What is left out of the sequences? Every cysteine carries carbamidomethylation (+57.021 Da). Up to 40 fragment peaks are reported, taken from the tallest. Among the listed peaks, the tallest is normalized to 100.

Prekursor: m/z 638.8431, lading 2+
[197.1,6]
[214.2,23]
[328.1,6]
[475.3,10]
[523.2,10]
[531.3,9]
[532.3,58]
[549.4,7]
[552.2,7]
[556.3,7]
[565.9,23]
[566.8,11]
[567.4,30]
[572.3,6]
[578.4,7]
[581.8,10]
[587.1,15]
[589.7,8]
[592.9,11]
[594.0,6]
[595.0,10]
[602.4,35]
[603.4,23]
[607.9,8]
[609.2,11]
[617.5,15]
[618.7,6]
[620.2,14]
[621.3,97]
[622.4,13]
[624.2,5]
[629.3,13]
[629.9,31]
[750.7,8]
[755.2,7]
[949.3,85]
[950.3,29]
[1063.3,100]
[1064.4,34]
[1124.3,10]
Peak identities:
197.1 b2-NH3
214.2 b2
328.1 b3
475.3 y8++
523.2 y9-H2O++
532.3 y9++
552.2 y5
581.8 y10++
629.9 precursor-H2O++
949.3 y8
950.3 y8 isotope
1063.3 y9
1064.4 y9 isotope
1124.3 b10
Peptide: NVNPNWSVNVK(+6)
Probability correct: 99%
Modifications: a heavy SILAC label on K11 | Chemical formula: C50[13C]6H87N17O17 | Monoisotopic mass: 1275.6667 Da | Explained intensity: 51% | Bonds covered: 5 of 10 | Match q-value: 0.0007 | Observed mass: 1275.672 Da

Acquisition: Derived from Mus musculus. Sample details: strain: TtT/GF; material: cultured cells; silac mix: vehicle (light) and SB431542 TGFβ receptor I inhibitor (heavy); fraction: fraction 19. Digested with trypsin. MS/MS acquired on LTQ Orbitrap. Fragment masses are of low resolution, good to about 0.5 m/z.